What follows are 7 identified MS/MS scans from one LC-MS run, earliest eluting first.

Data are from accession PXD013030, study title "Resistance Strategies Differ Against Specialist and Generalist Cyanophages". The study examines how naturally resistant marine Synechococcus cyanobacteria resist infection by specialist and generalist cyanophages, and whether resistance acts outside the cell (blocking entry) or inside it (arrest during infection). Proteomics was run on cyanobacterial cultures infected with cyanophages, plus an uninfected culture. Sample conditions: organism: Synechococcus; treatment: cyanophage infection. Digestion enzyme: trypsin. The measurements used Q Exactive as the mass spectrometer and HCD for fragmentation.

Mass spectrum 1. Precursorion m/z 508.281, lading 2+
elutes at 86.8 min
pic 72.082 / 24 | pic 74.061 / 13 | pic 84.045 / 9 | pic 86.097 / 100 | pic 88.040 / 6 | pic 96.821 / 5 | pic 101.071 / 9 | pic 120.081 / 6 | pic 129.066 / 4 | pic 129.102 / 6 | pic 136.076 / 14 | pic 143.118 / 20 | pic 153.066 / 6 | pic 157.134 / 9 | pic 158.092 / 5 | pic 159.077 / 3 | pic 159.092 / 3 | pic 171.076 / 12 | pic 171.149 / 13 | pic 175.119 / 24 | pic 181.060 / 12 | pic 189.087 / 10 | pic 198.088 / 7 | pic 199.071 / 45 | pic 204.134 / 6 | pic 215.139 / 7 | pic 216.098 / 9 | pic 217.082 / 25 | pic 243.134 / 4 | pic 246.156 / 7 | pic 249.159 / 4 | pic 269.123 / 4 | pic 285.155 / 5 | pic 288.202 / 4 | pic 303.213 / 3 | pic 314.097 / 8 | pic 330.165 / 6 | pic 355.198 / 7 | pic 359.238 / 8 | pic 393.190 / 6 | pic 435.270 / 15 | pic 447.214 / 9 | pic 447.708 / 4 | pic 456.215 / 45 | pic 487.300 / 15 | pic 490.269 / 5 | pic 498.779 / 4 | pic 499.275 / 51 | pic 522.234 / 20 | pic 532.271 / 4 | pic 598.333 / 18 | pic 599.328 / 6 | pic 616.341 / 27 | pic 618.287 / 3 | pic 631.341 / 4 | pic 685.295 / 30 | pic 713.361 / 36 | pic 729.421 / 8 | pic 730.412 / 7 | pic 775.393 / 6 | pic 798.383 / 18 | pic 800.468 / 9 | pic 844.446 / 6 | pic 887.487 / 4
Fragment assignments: 84.045 -> immonium E-H2O | 86.097 -> immonium L/I | 101.071 -> a1 | 158.092 -> y1-NH3 | 159.077 -> internal-SA | 175.119 -> y1 | 198.088 -> b2-H2O | 199.071 -> b2-NH3 | 215.139 -> internal-IE-CO | 216.098 -> b2 | 243.134 -> internal-IE | 246.156 -> y2 | 269.123 -> b3-H2O | 359.238 -> y3 | 487.300 -> y4 | 499.275 -> prec-H2O(2+) | 598.333 -> y5-H2O | 616.341 -> y5 | 729.421 -> y6 | 800.468 -> y7 | 887.487 -> y8
Best hit: QSAIEQLAR, probability 99%
Modified residues: none; Cleavages seen: 8 of 8; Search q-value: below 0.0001; Residues the ladder does not order: none

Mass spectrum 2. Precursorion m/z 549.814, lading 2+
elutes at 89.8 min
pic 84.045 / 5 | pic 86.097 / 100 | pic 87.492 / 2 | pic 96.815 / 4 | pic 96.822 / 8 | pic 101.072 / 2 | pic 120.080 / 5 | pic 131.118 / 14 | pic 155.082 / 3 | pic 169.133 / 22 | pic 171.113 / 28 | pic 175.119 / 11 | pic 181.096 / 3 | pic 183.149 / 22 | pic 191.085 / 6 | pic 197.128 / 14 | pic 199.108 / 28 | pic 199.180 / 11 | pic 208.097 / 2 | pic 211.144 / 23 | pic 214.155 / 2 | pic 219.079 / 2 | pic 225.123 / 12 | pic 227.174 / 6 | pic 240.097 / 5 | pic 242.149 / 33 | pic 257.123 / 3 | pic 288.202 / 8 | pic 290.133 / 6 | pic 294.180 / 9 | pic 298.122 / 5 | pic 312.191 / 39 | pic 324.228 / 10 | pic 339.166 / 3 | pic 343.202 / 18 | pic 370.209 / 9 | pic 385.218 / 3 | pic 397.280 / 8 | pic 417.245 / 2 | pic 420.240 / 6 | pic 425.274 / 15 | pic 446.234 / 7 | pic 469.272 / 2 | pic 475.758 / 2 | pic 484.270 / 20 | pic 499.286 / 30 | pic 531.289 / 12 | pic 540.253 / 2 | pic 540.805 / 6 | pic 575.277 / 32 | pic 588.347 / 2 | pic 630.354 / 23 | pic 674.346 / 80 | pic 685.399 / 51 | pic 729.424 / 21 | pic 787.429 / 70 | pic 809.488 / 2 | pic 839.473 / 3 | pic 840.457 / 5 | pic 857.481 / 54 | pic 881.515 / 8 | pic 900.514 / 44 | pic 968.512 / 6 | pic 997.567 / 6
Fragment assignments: 84.045 -> immonium E-H2O | 86.097 -> immonium L/I | 171.113 -> a2 | 181.096 -> b2-H2O | 183.149 -> internal-PL-CO | 199.108 -> b2 | 199.180 -> internal-LL-CO | 211.144 -> internal-PL | 227.174 -> internal-LL | 290.133 -> y3 | 294.180 -> b3-H2O | 312.191 -> b3 | 324.228 -> internal-PLL | 385.218 -> internal-VER | 397.280 -> a4 | 425.274 -> b4 | 446.234 -> y4 | 499.286 -> y9(2+) | 540.805 -> prec-H2O(2+) | 575.277 -> y5 | 674.346 -> y6 | 787.429 -> y7 | 809.488 -> b7 | 900.514 -> y8 | 997.567 -> y9
Best hit: TPLLVERPSS, probability 99%
Modified residues: none; Cleavages seen: 7 of 9; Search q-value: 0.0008; Residues the ladder does not order: P8-S10
Probable second peptide in the scan: IQQVVNELR (2+, m/z 549.82): 175.119 -> y1 | 242.149 -> b2 | 288.202 -> y2 | 370.209 -> b3 | 417.245 -> y3 | 469.272 -> b4 | 531.289 -> y4 | 630.354 -> y5 | 729.424 -> y6 | 857.481 -> y7

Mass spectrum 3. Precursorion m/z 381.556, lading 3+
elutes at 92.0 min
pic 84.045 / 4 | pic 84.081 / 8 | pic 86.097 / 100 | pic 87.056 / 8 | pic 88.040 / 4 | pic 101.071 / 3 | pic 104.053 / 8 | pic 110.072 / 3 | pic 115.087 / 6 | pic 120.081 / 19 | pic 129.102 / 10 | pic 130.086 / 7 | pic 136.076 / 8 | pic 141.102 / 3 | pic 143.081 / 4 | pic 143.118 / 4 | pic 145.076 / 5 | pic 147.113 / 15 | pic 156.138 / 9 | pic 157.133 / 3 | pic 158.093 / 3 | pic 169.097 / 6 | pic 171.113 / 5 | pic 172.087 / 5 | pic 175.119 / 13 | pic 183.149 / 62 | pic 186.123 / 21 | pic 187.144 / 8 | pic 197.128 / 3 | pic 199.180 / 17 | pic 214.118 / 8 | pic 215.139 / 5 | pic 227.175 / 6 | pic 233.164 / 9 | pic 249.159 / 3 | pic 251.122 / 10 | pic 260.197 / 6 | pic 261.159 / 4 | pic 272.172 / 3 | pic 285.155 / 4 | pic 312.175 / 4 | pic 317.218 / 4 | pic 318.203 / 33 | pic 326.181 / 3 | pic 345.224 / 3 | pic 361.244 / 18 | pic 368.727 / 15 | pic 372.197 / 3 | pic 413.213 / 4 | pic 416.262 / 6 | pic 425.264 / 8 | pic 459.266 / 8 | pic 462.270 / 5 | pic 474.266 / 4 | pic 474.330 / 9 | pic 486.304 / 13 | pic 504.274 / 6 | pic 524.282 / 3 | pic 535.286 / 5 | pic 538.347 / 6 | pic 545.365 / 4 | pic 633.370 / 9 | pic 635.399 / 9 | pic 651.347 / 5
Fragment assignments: 84.081 -> immonium K-NH3 | 86.097 -> immonium L/I | 87.056 -> a1 | 129.102 -> y1-H2O | 130.086 -> y1-NH3 | 147.113 -> y1 | 186.123 -> a2 | 214.118 -> b2 | 260.197 -> y2 | 285.155 -> b3 | 361.244 -> y3 | 413.213 -> b5 | 474.330 -> y4 | 545.365 -> y5
Best hit: NVAAGANAITLK, probability 99%
Modified residues: none; Cleavages seen: 8 of 11; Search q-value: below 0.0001; Residues the ladder does not order: N1-V2, A4-G5, A6-N7

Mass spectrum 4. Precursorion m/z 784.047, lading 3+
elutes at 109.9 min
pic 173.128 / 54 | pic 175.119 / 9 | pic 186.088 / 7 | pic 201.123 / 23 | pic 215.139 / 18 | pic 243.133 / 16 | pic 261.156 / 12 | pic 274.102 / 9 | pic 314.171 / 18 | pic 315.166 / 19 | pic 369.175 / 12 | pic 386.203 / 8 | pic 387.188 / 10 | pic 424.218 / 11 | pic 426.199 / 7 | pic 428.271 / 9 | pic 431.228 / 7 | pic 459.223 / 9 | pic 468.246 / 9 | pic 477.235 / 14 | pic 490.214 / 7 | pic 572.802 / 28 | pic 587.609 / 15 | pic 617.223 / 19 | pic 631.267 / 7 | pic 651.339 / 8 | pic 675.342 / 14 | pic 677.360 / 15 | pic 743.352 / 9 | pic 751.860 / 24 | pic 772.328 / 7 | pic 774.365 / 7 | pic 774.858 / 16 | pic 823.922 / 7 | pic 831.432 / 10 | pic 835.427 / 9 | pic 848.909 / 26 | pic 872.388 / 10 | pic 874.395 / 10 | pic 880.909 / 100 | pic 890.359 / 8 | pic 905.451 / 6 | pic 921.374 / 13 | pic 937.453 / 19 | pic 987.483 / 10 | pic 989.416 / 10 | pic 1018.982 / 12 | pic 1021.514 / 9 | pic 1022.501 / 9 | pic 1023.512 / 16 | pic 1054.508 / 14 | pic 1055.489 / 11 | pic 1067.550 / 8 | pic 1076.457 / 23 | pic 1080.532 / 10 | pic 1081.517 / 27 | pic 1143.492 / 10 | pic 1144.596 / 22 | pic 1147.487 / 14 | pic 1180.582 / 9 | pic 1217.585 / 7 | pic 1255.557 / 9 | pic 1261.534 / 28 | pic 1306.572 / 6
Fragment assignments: 175.119 -> y1 | 215.139 -> a2 | 243.133 -> b2 | 314.171 -> b3 | 426.199 -> internal-VPND | 428.271 -> y3 | 459.223 -> b4-H2O | 477.235 -> b4 | 572.802 -> y10(2+) | 617.223 -> internal-PAGEM[+15.9949]D | 848.909 -> y16-CH4SO(2+) | 872.388 -> y16-NH3(2+) | 880.909 -> y16(2+) | 905.451 -> y17-CH4SO(2+) | 937.453 -> y17(2+) | 1018.982 -> y18(2+) | 1022.501 -> y19-CH4SO(2+) | 1054.508 -> y19(2+) | 1144.596 -> y10
Best hit: ELAYLPAGEM[+15.9949]DPHGVPNDRPR, probability 90%
Modified residues: oxidation on M10; Cleavages seen: 7 of 20; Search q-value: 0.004; Residues the ladder does not order: E1-L2, P6-D11, P12-D18, R19-P20

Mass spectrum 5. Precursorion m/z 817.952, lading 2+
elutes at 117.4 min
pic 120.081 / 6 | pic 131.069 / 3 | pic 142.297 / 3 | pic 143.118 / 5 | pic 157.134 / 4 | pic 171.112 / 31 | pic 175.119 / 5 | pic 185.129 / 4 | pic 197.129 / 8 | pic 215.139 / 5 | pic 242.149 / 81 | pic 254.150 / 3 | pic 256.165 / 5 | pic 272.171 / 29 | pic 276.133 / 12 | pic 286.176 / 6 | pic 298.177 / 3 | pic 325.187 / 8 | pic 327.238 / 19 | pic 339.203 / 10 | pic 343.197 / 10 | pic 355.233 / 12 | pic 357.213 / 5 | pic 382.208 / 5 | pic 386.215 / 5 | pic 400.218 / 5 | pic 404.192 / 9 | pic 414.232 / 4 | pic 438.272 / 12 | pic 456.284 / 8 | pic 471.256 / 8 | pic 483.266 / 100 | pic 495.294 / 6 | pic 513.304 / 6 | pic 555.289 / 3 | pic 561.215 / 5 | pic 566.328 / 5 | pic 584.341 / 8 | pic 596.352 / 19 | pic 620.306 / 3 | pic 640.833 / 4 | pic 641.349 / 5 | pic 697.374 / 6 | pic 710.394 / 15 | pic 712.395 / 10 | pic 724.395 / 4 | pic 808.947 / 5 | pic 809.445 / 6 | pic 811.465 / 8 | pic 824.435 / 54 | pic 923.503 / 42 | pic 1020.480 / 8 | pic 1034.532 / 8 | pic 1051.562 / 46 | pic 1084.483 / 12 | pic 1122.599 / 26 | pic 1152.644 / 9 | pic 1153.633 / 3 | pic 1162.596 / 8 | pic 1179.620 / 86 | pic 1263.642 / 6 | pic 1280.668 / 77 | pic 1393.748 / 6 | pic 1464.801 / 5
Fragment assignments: 143.118 -> a2 | 157.134 -> internal-AL-CO | 171.112 -> b2 | 175.119 -> y1 | 185.129 -> internal-AL | 197.129 -> internal-LT-H2O | 215.139 -> internal-LT | 242.149 -> b3 | 256.165 -> internal-AAL | 272.171 -> y2 | 286.176 -> internal-ALT | 325.187 -> internal-NLP | 327.238 -> a4 | 343.197 -> internal-ALTG | 355.233 -> b4 | 357.213 -> internal-AALT | 386.215 -> y3 | 438.272 -> b5-H2O | 456.284 -> b5 | 483.266 -> y4 | 495.294 -> b6-H2O | 513.304 -> b6 | 566.328 -> b7-H2O | 584.341 -> b7 | 596.352 -> y5 | 640.833 -> y12(2+) | 697.374 -> y13(2+) | 710.394 -> y6 | 712.395 -> b8 | 808.947 -> prec-H2O(2+) | 809.445 -> prec-NH3(2+) | 811.465 -> b9 | 824.435 -> y7 | 923.503 -> y8 | 1034.532 -> y9-NH3 | 1051.562 -> y9 | 1122.599 -> y10 | 1152.644 -> b12 | 1162.596 -> y11-NH3 | 1179.620 -> y11 | 1263.642 -> y12-NH3 | 1280.668 -> y12 | 1393.748 -> y13 | 1464.801 -> y14
Best hit: VAALTGAQVNNLPNPR, probability 99%
Modified residues: none; Cleavages seen: 14 of 15; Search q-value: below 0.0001; Residues the ladder does not order: V1-A2

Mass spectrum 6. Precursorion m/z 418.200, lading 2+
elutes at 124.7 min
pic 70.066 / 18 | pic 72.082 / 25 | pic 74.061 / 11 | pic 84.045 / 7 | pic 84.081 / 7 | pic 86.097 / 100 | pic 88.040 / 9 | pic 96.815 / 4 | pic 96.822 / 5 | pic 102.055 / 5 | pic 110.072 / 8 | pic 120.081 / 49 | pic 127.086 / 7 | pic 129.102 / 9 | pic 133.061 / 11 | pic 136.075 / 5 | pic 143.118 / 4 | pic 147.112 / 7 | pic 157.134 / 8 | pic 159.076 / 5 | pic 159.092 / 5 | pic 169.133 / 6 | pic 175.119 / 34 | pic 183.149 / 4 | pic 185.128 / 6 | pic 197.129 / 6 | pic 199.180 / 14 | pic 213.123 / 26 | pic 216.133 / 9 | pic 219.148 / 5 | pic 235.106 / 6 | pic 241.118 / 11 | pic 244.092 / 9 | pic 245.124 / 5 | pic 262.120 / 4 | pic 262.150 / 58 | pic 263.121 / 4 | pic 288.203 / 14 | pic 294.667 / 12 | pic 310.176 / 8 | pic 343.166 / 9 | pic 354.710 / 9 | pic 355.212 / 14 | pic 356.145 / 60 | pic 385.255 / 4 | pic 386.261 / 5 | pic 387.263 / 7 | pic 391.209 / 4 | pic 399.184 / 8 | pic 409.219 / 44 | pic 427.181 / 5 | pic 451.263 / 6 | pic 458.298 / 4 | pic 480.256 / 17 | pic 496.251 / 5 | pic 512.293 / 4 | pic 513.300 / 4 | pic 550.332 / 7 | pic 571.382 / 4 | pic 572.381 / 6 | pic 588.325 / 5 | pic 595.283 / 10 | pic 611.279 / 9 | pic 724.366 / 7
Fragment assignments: 84.045 -> a1 | 86.097 -> immonium L/I | 88.040 -> immonium D | 136.075 -> immonium Y | 175.119 -> y1 | 197.129 -> a2 | 391.209 -> y3-H2O | 399.184 -> a4 | 409.219 -> y3 | 427.181 -> b4 | 496.251 -> y4 | 611.279 -> y5 | 724.366 -> y6
Best hit: [-17.0265]-QLDSYAR, probability 99%
Modified residues: cyclisation to pyroglutamate on the N-terminus; Cleavages seen: 5 of 6; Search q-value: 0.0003; Residues the ladder does not order: Y5-A6

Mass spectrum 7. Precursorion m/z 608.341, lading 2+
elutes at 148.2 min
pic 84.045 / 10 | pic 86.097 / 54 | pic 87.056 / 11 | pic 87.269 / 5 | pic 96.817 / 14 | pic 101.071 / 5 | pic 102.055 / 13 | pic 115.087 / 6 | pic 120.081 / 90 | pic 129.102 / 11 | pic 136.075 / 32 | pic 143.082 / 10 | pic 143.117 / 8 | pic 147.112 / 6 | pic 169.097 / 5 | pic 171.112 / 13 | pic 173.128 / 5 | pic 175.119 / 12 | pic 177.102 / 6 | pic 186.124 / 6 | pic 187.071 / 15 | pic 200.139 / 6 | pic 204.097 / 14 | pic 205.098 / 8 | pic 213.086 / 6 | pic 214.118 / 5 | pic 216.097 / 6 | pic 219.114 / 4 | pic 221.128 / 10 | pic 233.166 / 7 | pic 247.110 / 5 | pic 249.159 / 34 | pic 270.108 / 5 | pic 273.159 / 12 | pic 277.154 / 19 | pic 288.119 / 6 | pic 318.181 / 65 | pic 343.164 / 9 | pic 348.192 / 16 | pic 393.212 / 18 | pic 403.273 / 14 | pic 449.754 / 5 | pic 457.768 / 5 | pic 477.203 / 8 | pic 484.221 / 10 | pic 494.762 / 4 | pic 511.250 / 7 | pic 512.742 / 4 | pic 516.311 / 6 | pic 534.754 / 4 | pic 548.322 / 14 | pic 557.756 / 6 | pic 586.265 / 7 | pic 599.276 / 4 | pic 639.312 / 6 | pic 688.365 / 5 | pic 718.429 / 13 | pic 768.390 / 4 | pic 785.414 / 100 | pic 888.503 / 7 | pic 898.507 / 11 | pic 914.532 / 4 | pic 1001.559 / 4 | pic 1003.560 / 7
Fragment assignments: 84.045 -> immonium Q-NH3 | 86.097 -> immonium L/I | 101.071 -> immonium Q | 120.081 -> immonium F | 129.102 -> y1-H2O | 143.117 -> a2 | 147.112 -> y1 | 171.112 -> b2 | 177.102 -> internal-GF-CO | 205.098 -> internal-GF | 270.108 -> internal-PGD | 318.181 -> b3 | 393.212 -> y7(2+) | 449.754 -> y8(2+) | 511.250 -> internal-PGDLQ | 516.311 -> y4 | 639.312 -> internal-PGDLQQ | 688.365 -> y6 | 768.390 -> y7-NH3 | 785.414 -> y7 | 898.507 -> y8
Best hit: LGFLPGDLQQK, probability 99%
Modified residues: none; Cleavages seen: 6 of 10; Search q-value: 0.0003; Residues the ladder does not order: L1-G2, G6-D7, L8-Q10